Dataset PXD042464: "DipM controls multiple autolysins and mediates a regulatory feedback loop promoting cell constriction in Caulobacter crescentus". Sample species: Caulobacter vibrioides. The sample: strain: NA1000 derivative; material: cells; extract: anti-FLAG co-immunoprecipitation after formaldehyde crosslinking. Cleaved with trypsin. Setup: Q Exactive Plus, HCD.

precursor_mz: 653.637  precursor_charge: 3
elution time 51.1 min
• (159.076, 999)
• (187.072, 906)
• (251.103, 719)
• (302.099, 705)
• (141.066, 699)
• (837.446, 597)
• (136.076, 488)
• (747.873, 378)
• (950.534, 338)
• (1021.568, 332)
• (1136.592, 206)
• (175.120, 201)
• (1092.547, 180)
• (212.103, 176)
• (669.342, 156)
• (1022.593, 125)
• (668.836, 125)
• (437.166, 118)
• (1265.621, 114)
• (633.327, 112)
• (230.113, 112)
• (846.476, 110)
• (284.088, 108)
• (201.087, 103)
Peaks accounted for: {"y6": 837.45, "y7": 950.53, "y8": 1021.57, "y9": 1136.59, "y10": 1265.62, "y10^2": 633.33, "y11^2": 668.84, "y13^2": 747.87, "b2": 187.07, "b3": 302.10, "b3-18": 284.09, "a2": 159.08, "internal AE": 201.09, "internal GTA-18": 212.10, "internal GTA": 230.11, "internal DYGT": 437.17, "imm. Y": 136.08, "y11^2 iso1": 669.34}
Rank 1: GEDYGTAEDAIEEYLRK
Conf.: 99%
PTMs: none; Molecular formula: C84H127N21O33; Theoretical neutral mass: 1957.8905 Da; Neutral mass: 1957.889 Da; Stretches of unproven order: G1-E2, G5-T6, E12-K17